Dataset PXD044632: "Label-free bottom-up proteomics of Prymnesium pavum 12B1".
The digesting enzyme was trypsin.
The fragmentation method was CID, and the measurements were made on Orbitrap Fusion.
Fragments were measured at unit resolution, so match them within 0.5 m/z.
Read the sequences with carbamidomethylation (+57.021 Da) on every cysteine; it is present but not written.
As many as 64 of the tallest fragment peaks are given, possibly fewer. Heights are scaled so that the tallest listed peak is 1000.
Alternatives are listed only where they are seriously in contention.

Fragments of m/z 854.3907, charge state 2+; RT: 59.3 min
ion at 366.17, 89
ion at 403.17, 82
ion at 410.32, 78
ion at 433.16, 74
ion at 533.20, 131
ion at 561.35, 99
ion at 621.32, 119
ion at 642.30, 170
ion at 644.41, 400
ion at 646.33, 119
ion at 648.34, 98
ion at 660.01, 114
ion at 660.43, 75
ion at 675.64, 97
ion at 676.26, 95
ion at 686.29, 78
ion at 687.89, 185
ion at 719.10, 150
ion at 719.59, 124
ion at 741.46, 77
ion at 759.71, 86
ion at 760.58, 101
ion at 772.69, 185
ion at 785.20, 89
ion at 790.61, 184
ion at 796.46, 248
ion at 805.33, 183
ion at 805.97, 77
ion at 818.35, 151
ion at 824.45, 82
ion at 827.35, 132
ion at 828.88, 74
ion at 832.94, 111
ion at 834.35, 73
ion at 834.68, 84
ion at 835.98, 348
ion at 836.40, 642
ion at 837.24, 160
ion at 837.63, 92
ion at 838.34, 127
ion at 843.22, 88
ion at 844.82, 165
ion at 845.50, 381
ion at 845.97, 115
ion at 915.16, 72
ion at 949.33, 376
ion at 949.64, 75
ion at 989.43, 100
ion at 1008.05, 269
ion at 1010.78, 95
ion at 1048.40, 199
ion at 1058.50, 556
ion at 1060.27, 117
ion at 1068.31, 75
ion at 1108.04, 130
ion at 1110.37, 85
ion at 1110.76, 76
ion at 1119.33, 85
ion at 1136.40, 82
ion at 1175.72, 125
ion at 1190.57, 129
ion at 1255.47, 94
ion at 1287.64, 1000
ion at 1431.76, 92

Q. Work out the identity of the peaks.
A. y5 533.20 | y6 +D 648.34 | y7 +A 719.10 | y8 +D 834.35 | y9 +D 949.33 | y10 +V 1048.40 | y11 +A 1119.33 | y12 +A 1190.57 | y13 +P 1287.64 | y13 2+ 644.41 | y14 2+ +S 687.89 | y15 +G 1431.76 | b7 660.43 | b10 +VDD 989.43 | b11 +A 1060.27 | b4-H2O 403.17 | b7-H2O 642.30 | b8-H2O 741.46 | a6 561.35 | p-H2O 2+ 845.50

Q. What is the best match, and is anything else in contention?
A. YLGSPAAVDDADEASAR, confident

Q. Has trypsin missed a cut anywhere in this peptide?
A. Zero missed sites.

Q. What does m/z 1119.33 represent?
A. The identity of the m/z 1119.33 peak is y11: the last 11 residues (AVDDADEASAR), charge 1+.

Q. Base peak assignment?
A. The peak at m/z 1287.64 comes from y13, that is, the last 13 residues (PAAVDDADEASAR), charge 1+.